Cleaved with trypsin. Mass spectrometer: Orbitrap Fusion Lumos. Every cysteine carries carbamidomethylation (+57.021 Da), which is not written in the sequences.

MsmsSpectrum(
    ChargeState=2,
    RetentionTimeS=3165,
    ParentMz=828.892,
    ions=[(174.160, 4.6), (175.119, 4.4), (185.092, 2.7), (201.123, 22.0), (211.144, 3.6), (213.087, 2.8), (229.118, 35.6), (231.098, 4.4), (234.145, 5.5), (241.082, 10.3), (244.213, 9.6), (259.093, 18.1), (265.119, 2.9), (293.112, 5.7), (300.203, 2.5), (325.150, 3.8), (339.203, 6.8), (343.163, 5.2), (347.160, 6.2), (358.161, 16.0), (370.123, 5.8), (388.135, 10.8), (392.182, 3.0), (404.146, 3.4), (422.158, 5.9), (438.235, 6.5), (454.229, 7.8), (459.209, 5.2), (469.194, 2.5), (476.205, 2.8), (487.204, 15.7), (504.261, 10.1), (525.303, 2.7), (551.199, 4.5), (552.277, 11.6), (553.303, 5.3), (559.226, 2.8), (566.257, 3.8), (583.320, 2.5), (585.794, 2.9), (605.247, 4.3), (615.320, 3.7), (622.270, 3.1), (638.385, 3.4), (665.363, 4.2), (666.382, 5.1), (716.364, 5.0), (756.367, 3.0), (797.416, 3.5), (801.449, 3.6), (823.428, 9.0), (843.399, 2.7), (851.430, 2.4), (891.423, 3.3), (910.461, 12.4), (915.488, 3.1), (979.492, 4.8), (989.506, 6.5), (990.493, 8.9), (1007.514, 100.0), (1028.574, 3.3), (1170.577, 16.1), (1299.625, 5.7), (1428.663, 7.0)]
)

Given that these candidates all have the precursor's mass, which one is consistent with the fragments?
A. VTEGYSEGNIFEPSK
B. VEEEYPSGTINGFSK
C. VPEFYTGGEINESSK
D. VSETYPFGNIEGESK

B
Looking at matched b and y ions, we get 2 for A, 15 for B, 1 for C and 1 for D.

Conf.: 0.99
Fragment matches:
mz,ion
185.092,int(PS)
201.123,a2+
229.118,b2+
231.098,int(EE-CO)
234.145,y2+
241.082,int(EE-H2O)
259.093,int(EE)
265.119,int(EY-CO)
293.112,int(EY)
343.163,int(PSGT)
358.161,b3+
370.123,int(EEE-H2O)
388.135,int(EEE)
404.146,int(EEY-H2O)
422.158,int(EEY)
438.235,y4+
459.209,a4+
469.194,b4-H2O+
487.204,b4+
504.261,y10++
551.199,int(EEEY)
552.277,y5+
585.794,y11++
665.363,y6+
823.428,y8+
910.461,y9+
989.506,y10-H2O+
990.493,y10-NH3+
1007.514,y10+
1170.577,y11+
1299.625,y12+
1428.663,y13+